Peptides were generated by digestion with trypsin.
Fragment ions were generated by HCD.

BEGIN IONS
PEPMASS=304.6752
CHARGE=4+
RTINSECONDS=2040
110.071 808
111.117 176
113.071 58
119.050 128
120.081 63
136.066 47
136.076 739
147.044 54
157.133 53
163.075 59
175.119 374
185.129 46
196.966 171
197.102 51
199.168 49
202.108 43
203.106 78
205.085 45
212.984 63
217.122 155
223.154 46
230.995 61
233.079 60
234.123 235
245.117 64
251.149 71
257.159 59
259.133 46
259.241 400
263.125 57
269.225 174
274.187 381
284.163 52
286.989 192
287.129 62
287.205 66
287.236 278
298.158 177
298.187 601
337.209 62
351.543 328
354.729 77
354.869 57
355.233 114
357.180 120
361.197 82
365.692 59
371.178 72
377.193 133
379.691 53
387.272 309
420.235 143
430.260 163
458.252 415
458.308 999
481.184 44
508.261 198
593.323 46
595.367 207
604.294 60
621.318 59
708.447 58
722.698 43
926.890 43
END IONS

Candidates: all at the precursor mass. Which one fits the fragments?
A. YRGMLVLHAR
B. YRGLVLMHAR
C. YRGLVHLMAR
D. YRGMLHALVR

Candidate D.

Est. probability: 99%
Fragment ions: imm. H = 110.071, imm. Y = 136.076, internal-AL-CO = 157.133, y1 = 175.119, internal-AL = 185.129, internal-LH-CO = 223.154, internal-LH = 251.149, y2-NH3 = 257.159, y2 = 274.187, y5^2 = 298.187, y9^3 = 351.543, y6^2 = 354.729, b6-NH3^2 = 371.178, b3 = 377.193, b6^2 = 379.691, y3 = 387.272, internal-RGML = 458.252, y4 = 458.308, a5 = 593.323, y5 = 595.367, b5-NH3 = 604.294, b5 = 621.318, y6 = 708.447